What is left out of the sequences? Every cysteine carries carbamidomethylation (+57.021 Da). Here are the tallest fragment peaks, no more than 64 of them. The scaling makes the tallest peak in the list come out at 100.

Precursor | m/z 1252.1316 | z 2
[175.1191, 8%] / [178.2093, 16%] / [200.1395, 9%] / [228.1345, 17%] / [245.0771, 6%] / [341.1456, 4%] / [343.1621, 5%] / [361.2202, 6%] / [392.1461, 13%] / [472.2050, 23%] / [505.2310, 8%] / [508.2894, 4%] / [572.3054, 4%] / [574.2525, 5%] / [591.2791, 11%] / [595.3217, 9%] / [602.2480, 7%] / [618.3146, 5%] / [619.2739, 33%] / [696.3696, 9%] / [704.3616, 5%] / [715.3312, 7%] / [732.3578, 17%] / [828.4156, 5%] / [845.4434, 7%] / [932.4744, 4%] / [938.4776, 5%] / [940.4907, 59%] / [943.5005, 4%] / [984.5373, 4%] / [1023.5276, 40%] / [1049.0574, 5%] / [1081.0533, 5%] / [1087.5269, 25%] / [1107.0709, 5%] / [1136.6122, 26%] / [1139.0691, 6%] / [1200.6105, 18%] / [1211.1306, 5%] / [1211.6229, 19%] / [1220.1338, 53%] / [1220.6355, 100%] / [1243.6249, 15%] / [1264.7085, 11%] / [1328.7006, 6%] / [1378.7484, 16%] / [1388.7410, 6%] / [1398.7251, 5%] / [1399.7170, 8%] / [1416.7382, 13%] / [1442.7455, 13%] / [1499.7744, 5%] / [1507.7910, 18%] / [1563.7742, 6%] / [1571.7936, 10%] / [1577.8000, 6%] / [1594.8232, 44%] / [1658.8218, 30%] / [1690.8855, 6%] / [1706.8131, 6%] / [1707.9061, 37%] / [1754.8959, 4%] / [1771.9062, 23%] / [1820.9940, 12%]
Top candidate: NLDEFILSENKIM(+15.99)PFTSFSVR
Conf.: 0.99
Molecular formula: C113H175N27O35S; Calculated monoisotopic mass: 2502.2465 Da; Precursor mass error: +0.9 ppm; Share of listed intensity explained: 89%; Observed mass: 2502.249 Da; Residues whose order the peaks leave open: N1-L2, P14-F15, S19-V20
Fragment annotation:
m/z 175.1191: y1
m/z 200.1395: a2
m/z 228.1345: b2
m/z 245.0771: internal-DE
m/z 343.1621: b3
m/z 361.2202: y3
m/z 392.1461: internal-DEF
m/z 472.2050: b4
m/z 505.2310: internal-LDEF
m/z 508.2894: y4
m/z 591.2791: a5
m/z 595.3217: y5
m/z 602.2480: b5-NH3
m/z 619.2739: b5
m/z 696.3696: y6
m/z 704.3616: a6
m/z 715.3312: b6-NH3
m/z 732.3578: b6
m/z 828.4156: b7-NH3
m/z 845.4434: b7
m/z 932.4744: b8
m/z 940.4907: y8
m/z 1023.5276: y9-CH4SO
m/z 1049.0574: y18-CH4SO²⁺
m/z 1081.0533: y18²⁺
m/z 1087.5269: y9
m/z 1136.6122: y10-CH4SO
m/z 1200.6105: y10
m/z 1220.1338: precursor-CH4SO²⁺
m/z 1220.6355: precursor-CH4SO²⁺+i
m/z 1243.6249: precursor-NH3²⁺
m/z 1264.7085: y11-CH4SO
m/z 1328.7006: y11
m/z 1378.7484: y12-CH4SO
m/z 1388.7410: a12
m/z 1398.7251: b12-H2O
m/z 1399.7170: b12-NH3
m/z 1416.7382: b12
m/z 1442.7455: y12
m/z 1499.7744: b13-CH4SO
m/z 1507.7910: y13-CH4SO
m/z 1563.7742: b13
m/z 1571.7936: y13
m/z 1594.8232: y14-CH4SO
m/z 1658.8218: y14
m/z 1707.9061: y15-CH4SO
m/z 1754.8959: y15-NH3
m/z 1771.9062: y15
m/z 1820.9940: y16-CH4SO

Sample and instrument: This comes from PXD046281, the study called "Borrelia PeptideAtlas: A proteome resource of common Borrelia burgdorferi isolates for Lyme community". Sample from Borreliella burgdorferi. Conditions of this sample: run type: fraction series; strain: B31-5A4; extract: total proteome, high pH reversed-phase fractionation; fraction: fraction 10.